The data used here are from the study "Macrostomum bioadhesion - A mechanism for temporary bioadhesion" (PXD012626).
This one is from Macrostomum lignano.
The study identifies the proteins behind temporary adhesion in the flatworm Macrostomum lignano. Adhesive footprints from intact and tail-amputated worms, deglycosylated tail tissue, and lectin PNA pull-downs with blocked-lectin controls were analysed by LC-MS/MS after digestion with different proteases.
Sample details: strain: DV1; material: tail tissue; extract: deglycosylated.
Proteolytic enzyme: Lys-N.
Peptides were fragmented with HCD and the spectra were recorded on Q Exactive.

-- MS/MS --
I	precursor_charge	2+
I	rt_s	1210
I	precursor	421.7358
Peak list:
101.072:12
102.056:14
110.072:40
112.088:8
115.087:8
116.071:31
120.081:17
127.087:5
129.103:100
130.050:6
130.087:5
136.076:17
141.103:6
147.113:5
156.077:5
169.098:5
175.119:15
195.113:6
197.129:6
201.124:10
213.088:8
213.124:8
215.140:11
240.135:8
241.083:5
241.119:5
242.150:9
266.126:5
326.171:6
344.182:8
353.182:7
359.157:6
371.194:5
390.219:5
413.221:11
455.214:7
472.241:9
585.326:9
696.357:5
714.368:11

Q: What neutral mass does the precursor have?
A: Result 841.457 Da; calc: (m/z − 1.00728) × 2.

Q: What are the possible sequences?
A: KLELEGGP
ID confidence: very likely

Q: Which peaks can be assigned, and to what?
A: 102.056 immonium E | 116.071 y1 | 359.157 y4 | 413.221 parent-NH3++ | 472.241 y5 | 696.357 y7-H2O | 714.368 y7

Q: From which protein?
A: Uncharacterized protein (BOX15_Mlig007387g1, A0A267EGK1), residues 453 to 460; it is shared, with other genes numbering 1.

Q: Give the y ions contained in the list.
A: y1, y4, y5 and y7.

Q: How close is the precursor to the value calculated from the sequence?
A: Theory gives m/z 421.7345; the error is then +3.0 ppm.

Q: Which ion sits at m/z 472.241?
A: The ion observed at m/z 472.241 is y5. It represents the last 5 residues (LEGGP), charge 1+.